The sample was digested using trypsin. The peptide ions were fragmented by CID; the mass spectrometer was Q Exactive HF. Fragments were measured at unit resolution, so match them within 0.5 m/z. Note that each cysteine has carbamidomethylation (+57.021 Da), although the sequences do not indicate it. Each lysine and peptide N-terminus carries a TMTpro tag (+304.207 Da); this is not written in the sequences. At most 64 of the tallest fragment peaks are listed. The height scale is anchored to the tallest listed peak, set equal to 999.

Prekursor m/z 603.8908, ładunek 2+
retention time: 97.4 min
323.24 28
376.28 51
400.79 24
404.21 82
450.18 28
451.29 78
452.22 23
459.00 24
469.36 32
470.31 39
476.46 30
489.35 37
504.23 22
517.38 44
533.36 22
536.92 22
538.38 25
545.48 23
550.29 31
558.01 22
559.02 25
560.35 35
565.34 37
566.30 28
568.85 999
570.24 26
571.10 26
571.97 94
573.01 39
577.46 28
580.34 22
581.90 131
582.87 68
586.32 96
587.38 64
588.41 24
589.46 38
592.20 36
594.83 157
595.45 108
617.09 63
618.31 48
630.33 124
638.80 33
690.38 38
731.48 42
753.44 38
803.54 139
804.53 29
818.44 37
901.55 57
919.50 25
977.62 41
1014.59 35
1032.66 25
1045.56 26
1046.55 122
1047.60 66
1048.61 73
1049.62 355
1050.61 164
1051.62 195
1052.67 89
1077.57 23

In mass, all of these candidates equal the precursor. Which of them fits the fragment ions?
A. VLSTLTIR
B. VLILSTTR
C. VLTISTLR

Choice C (VLTISTLR).

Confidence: 99%
Assignments: [(376.28, "a1+"), (404.21, "b1+"), (489.35, "a2+"), (517.38, "b2+"), (589.46, "y5+"), (594.83, "prec-H2O++"), (690.38, "y6+"), (731.48, "b4+"), (803.54, "y7+"), (804.53, "y7+ 13C"), (818.44, "b5+"), (901.55, "b6-H2O+"), (919.50, "b6+"), (1014.59, "b7-H2O+"), (1032.66, "b7+")]